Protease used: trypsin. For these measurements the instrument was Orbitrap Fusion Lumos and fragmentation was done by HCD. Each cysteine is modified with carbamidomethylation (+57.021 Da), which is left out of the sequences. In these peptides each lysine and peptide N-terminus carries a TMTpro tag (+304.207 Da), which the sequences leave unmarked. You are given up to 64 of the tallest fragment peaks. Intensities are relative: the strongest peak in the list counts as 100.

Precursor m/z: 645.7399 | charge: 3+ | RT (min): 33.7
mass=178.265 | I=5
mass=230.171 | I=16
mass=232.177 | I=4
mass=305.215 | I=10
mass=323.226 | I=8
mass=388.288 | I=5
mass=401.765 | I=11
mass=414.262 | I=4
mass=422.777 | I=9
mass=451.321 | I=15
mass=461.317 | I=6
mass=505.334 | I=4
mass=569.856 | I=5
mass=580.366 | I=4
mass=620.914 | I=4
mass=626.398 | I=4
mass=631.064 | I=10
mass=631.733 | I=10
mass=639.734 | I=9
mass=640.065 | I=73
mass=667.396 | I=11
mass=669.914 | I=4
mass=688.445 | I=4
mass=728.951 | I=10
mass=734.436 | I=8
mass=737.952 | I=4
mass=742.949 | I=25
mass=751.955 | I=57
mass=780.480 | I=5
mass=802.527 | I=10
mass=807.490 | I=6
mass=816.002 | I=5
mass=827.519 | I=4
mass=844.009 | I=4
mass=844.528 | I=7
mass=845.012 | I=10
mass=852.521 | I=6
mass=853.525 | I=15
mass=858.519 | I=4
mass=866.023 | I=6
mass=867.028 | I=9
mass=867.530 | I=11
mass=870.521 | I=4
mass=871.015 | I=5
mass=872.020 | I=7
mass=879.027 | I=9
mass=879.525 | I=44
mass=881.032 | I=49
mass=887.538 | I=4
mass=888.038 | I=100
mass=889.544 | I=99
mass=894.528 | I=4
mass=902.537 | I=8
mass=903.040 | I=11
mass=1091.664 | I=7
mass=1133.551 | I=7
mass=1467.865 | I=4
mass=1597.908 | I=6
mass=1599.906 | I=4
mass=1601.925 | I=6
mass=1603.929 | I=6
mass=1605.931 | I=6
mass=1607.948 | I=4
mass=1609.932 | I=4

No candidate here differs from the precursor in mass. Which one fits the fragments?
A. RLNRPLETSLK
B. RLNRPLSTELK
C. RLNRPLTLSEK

The peptide is RLNRPLTLSEK (C). Number of matched b and y ions: 8 for A, 8 for B and 10 for C.

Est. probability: 99%
Fragment annotation: 305.215 [cleaved tag] | 414.262 [b4-NH3^2] | 422.777 [b4^2] | 451.321 [y1] | 461.317 [b1] | 569.856 [b7-NH3^2] | 580.366 [y2] | 626.398 [b8-NH3^2] | 639.734 [parent-H2O^3] | 640.065 [parent-NH3^3] | 667.396 [y3] | 669.914 [b9-NH3^2] | 688.445 [b3] | 728.951 [y10-H2O^2] | 734.436 [b10-NH3^2] | 737.952 [y10^2] | 742.949 [b10^2] | 780.480 [y4] | 827.519 [b4-NH3] | 1091.664 [y7] | 1467.865 [b10-NH3]